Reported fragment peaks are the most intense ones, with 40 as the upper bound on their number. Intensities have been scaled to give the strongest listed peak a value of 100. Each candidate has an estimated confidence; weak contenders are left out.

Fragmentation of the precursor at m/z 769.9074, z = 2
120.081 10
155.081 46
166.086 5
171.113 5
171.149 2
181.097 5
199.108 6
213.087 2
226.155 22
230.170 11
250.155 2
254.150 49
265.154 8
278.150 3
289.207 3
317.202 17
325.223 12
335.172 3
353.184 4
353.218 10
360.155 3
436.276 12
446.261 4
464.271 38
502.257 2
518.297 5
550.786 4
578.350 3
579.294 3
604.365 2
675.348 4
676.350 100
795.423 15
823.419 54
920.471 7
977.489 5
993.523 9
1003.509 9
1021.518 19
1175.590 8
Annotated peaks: y(1) +F 166.086; y(2) +V 265.154; y(5) +PGV 518.297; b(1) +(+229.16)-S 317.202; b(2) +F 464.271; b(4) +PD 676.350; b(5) +F 823.419; b(6) +P 920.471; b(7) +T 1021.518; b(9) +PG 1175.590; b(2)-H2O 446.261; b(7)-H2O 1003.509; a(1) 289.207; a(2) 436.276; a(5) 795.423; a(7) 993.523; int. PG 155.081; int. PT-CO 171.113; int. PT-H2O 181.097; int. PT 199.108; int. PD 213.087; int. PGV 254.150; int. PTPG 353.184; int. PGVV 353.218; int. FPD 360.155; imm(F) 120.081; tag ion 230.170
Sequences that fit:
1. (+229.16)-SFPDFPTPGVVF | 99%
PTMs: a TMT 6/10/11-plex tag on the N-terminus; Theoretical neutral mass: 1537.8020 Da; Backbone bonds with an ion: 9 of 11; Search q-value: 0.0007; Protein's organism: Homo sapiens; Observed mass: 1537.800 Da; Residues the ladder does not order: P3-D4, P8-G9

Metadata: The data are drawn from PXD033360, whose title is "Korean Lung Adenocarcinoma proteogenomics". Sample origin: Homo sapiens. Sample details: material: lung tissue; clinical group: never-smoker lung adenocarcinoma without EGFR or ALK alteration; extract: tryptic peptides, high-pH reversed-phase fraction, global proteome; fraction: 7. Protein cleavage by trypsin. Instrument: Q Exactive, HCD.